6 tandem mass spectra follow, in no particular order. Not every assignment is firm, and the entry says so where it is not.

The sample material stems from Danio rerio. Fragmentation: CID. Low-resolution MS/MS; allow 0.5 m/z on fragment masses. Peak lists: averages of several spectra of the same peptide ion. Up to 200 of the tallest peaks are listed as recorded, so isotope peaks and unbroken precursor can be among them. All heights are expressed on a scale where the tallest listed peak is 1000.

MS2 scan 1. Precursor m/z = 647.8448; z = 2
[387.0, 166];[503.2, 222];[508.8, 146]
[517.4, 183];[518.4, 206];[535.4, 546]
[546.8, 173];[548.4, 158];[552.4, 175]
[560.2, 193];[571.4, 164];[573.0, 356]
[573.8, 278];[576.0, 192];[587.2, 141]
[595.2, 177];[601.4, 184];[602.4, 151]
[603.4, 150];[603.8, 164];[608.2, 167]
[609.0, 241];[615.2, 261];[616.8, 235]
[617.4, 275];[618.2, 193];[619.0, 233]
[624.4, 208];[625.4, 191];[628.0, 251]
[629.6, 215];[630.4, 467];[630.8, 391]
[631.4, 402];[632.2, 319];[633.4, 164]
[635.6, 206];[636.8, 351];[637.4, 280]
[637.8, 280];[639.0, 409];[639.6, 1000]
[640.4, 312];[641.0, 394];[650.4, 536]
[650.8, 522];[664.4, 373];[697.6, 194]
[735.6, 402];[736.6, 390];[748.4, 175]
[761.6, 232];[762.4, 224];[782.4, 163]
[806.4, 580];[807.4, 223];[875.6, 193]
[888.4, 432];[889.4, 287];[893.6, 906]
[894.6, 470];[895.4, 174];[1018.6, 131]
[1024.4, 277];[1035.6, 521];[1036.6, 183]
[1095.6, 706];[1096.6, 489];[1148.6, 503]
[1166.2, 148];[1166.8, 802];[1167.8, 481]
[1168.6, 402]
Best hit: KAAMSAAEQFIK
Assignment confidence: near certain
Share of listed intensity explained: 40%
Cleavages seen: 10 of 11
Peak labels: 893.6 is y8 | 1166.8 is y11 | 1095.6 is y10 | 806.4 is y7 | 535.4 is y4 | 1035.6 is b10 | 1148.6 is b11 | 1096.6 is y10 isotope | 1167.8 is y11 isotope | 894.6 is y8 isotope | 888.4 is b9 | 639.0 is p-H2O 2+ | 735.6 is y6 | 664.4 is y5 | 889.4 is b9 isotope | 807.4 is y7 isotope | 518.4 is y4-NH3 or b10 2+ | 517.4 is y4-H2O | 1036.6 is b10 isotope | 548.4 is y10 2+ | 1018.6 is b10-NH3

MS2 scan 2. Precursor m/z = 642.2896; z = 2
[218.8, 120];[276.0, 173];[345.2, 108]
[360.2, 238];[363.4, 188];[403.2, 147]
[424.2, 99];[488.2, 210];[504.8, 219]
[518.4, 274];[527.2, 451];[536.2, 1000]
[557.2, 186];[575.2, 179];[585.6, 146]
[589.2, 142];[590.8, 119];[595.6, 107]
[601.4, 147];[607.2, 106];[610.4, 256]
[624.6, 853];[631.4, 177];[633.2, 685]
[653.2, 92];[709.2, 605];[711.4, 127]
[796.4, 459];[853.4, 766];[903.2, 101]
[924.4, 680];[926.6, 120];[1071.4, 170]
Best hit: LVM(+15.99)AGSGC(+57.02)ESTR
Assignment confidence: near certain
Share of listed intensity explained: 63%
Cleavages seen: 8 of 11
Taxon: Danio rerio
Peak labels: 536.2 is y10 2+ | 853.4 is y8 | 633.2 is p-H2O 2+ | 924.4 is y9 | 709.2 is y6 | 796.4 is y7 | 360.2 is b3 | 488.2 is b5 | 363.4 is y3 | 557.2 is b6-H2O | 575.2 is b6 | 276.0 is y2 | 1071.4 is y10 | 403.2 is a4 | 585.6 is y11 2+ | 345.2 is y3-H2O

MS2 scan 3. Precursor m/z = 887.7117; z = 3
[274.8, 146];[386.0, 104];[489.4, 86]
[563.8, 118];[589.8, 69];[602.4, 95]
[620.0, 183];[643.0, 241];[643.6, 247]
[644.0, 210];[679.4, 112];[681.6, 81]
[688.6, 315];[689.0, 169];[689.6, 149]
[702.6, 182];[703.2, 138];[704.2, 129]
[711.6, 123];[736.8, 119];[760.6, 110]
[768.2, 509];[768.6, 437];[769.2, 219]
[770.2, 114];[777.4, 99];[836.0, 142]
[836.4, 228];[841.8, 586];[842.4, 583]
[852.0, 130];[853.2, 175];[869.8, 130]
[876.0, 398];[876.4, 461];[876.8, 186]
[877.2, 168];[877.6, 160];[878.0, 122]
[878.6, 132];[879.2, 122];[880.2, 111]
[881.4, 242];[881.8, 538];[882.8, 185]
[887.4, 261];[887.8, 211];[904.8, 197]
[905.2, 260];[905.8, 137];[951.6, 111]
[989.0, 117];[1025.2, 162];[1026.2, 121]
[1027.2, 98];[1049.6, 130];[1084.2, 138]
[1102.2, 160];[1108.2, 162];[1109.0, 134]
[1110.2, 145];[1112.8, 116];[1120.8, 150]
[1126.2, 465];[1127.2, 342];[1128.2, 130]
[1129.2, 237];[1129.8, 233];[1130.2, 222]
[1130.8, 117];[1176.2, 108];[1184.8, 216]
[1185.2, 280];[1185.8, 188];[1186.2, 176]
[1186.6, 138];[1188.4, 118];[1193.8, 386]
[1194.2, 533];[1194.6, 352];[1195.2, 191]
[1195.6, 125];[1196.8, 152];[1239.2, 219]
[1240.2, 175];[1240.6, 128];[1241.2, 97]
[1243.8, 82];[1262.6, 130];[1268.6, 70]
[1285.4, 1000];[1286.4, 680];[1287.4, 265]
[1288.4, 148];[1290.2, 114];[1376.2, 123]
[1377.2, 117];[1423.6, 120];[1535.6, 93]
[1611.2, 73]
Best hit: HHEC(+57.02)SSDSADLHPYFTQC(+57.02)NSIR
Assignment confidence: near certain
Share of listed intensity explained: 32%
Cleavages seen: 10 of 21
Peak labels: 1285.4 is y10 | 1286.4 is y10 isotope | 842.4 is y21 3+ | 881.8 is p-H2O 3+ | 1194.2 is y20 2+ | 768.2 is y12 2+ | 1126.2 is b10 | 1127.2 is b10 isotope | 688.6 is b12 2+ | 905.2 is y15 2+ | 1129.8 is y19 2+ | 853.2 is b7 | 1262.6 is y21 2+ | 1049.6 is y18 2+ | 563.8 is b10 2+ | 1188.4 is y9 | 777.4 is y6 | 1535.6 is y12 | 489.4 is y4 | 1268.6 is y10-NH3

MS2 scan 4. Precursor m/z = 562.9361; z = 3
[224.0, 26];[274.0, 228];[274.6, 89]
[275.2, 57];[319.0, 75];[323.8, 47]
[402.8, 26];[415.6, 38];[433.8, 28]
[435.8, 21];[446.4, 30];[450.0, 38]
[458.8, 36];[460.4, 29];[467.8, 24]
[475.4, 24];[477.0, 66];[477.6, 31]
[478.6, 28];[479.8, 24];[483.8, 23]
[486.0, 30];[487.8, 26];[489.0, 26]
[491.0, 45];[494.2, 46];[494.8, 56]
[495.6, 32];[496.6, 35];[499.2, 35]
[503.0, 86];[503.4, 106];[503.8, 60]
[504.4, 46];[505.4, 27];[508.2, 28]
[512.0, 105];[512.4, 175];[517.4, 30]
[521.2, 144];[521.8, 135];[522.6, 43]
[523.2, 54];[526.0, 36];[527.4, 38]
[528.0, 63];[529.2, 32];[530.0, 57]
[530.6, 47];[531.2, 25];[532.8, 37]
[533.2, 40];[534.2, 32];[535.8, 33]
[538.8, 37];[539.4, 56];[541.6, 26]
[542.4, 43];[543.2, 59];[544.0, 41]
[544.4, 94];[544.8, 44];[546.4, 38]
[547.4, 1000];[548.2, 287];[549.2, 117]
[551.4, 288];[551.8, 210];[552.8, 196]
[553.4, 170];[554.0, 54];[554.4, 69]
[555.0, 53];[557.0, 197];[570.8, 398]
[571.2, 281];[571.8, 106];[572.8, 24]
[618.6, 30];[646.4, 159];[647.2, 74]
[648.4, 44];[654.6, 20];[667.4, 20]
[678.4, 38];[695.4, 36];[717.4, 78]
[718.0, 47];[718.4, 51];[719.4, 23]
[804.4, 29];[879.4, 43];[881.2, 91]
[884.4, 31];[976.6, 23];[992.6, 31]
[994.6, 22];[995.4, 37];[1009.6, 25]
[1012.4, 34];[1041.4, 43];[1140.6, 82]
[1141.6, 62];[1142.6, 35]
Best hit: KNFSSMSTSAVPMGSR
Assignment confidence: near certain
Share of listed intensity explained: 33%
Cleavages seen: 5 of 15
Peak labels: 547.4 is y5 | 570.8 is b11 2+ | 557.0 is p-H2O 3+ | 512.4 is b10-H2O 2+ | 553.4 is y11-H2O 2+ | 646.4 is y6 | 521.2 is b10 2+ | 1140.6 is b11 | 717.4 is y7 | 1141.6 is b11 isotope | 695.4 is b6 | 992.6 is y10 | 804.4 is y8 | 402.8 is y8 2+

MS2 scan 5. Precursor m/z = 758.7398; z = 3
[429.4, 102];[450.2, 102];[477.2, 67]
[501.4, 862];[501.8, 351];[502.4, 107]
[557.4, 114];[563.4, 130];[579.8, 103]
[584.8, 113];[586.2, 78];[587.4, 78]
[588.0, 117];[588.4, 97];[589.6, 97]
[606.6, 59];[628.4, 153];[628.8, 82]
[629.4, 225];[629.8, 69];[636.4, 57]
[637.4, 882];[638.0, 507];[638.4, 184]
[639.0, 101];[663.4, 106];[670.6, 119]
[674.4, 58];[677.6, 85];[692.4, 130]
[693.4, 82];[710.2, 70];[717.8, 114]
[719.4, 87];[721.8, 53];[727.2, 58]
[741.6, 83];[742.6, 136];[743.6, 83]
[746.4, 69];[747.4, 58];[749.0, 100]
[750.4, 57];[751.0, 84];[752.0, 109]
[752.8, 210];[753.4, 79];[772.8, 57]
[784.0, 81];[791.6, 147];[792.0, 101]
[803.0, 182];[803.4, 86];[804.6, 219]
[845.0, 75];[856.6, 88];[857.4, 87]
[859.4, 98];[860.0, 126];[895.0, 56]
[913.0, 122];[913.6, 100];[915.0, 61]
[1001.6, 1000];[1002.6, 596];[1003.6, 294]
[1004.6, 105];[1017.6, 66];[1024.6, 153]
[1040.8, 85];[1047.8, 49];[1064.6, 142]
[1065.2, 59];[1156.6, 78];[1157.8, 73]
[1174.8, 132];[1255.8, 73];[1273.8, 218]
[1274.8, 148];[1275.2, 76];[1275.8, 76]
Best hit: LLSDGALTFQQVPLVEIDGMK
Assignment confidence: near certain
Share of listed intensity explained: 49%
Cleavages seen: 12 of 20
Peak labels: 1001.6 is y9 | 637.4 is b12 2+ | 501.4 is y9 2+ | 1002.6 is y9 isotope | 1273.8 is b12 | 803.0 is y14 2+ | 1024.6 is y19 2+ | 628.4 is b12-H2O 2+ | 1274.8 is b12 isotope | 791.6 is y7 | 1064.6 is b20 2+ | 742.6 is b14 2+ | 1174.8 is b11 | 563.4 is y5 | 692.4 is y6 | 588.0 is b11 2+ | 557.4 is b6 | 450.2 is y4 | 429.4 is b4 | 792.0 is b15 2+ | 856.6 is b16 2+ | 1255.8 is b12-H2O | 674.4 is y6-H2O | 895.0 is y16 2+

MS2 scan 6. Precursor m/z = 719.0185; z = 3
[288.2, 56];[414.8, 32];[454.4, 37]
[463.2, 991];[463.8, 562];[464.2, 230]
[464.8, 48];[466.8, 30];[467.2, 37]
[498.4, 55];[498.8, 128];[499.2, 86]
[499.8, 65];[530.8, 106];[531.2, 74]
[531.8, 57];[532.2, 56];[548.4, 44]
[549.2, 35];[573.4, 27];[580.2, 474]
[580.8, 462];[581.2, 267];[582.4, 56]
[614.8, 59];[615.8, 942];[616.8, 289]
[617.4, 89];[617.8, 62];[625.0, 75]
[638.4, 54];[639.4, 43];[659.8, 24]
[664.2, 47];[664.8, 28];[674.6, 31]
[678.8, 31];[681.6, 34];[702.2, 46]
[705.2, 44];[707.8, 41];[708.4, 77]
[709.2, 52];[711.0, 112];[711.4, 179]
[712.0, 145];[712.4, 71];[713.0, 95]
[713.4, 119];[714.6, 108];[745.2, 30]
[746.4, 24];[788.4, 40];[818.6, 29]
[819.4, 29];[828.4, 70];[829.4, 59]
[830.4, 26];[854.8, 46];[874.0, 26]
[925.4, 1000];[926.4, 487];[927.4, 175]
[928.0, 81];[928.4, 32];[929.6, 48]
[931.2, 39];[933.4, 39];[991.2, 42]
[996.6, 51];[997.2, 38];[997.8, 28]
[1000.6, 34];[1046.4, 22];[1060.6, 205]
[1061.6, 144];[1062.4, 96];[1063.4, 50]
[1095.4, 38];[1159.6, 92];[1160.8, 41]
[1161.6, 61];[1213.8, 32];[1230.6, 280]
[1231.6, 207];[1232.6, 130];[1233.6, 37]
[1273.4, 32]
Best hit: APLMM(+15.99)EEIEVAPPQEGEIR
Assignment confidence: toss-up
Other candidates: APLM(+15.99)MEEIEVAPPQEGEIR (toss-up)
The peaks do not settle the modification site.
Peak labels (top candidate): 925.4 is y8 | 463.2 is y8 2+ | 615.8 is b11 2+ | 926.4 is y8 isotope | 580.2 is b10 2+ | 1230.6 is b11 | 1231.6 is b11 isotope | 1060.6 is b9 | 1061.6 is b9 isotope | 498.8 is y9 2+ | 530.8 is b9 2+ | 1159.6 is b10 | 828.4 is y7 | 288.2 is y2 | 996.6 is y9 | 548.4 is y10 2+